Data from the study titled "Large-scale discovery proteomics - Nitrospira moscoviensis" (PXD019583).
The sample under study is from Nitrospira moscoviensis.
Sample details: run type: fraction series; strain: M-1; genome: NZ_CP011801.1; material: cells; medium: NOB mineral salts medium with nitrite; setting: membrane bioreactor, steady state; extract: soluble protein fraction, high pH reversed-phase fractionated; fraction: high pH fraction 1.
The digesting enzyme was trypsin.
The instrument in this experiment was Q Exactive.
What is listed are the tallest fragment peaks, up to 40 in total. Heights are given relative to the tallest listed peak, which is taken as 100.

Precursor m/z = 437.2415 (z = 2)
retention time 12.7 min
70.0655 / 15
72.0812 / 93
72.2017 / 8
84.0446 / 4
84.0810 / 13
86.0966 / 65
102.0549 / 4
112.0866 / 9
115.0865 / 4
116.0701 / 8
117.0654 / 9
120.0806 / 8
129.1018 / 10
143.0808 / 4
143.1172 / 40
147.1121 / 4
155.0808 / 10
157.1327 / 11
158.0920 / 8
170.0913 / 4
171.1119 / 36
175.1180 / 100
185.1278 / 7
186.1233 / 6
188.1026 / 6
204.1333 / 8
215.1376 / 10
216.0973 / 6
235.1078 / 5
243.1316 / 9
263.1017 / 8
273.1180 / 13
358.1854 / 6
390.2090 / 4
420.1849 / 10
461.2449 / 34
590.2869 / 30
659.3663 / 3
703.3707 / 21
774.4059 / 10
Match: VALEASQR
Match probability: 99%
Mods: none | Molecular formula: C36H64N12O13 | Precursor mass error: -3.6 ppm | Backbone bonds with an ion: 6 of 7 | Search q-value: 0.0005 | Neutral mass: 872.468 Da | Order taken from the database: S6-Q7
Fragment matches: 175.1180 y1, 72.0812 immonium V, 86.0966 immonium L/I, 143.1172 a2, 171.1119 b2, 461.2449 y4, 590.2869 y5, 703.3707 y6, 157.1327 int(AL-CO), 774.4059 y7, 215.1376 int(LE-CO), 112.0866 immonium R-NH3, 243.1316 int(LE), 158.0920 y1-NH3, 185.1278 int(AL), 216.0973 int(SQ), 188.1026 int(SQ-CO), 390.2090 y3, 102.0549 immonium E, 84.0446 immonium E-H2O